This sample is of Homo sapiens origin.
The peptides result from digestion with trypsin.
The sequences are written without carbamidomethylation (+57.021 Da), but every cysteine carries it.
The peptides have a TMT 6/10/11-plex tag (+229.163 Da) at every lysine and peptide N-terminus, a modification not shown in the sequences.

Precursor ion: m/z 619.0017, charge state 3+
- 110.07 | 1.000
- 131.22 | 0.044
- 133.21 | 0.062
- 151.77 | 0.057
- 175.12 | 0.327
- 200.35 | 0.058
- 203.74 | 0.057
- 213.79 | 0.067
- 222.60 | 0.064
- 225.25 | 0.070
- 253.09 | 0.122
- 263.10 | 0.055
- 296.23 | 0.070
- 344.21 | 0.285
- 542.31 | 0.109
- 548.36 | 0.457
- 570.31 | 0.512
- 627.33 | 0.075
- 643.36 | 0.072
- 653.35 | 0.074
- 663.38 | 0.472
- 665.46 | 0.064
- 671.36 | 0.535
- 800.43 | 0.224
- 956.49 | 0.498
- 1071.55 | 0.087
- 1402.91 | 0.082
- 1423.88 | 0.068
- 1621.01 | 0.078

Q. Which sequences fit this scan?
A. GGPETLGDVHDFLLR (99%)

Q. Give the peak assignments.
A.
immonium H	110.07
y1	175.12
int(HD)	253.09
int(DF)	263.10
b2	344.21
y4	548.36
b4	570.31
a5	643.36
b5-H2O	653.35
y5	663.38
b5	671.36
y6	800.43
b8	956.49
y9	1071.55

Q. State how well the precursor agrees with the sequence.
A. m/z calculated: 619.0019. Resulting error: -0.3 ppm.

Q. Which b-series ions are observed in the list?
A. b2, b4, b5 and b8.

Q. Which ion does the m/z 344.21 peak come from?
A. The peak at m/z 344.21 is the ion b2, which here means the first 2 residues (GG), charge 1+.

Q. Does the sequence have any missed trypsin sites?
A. Count: 0.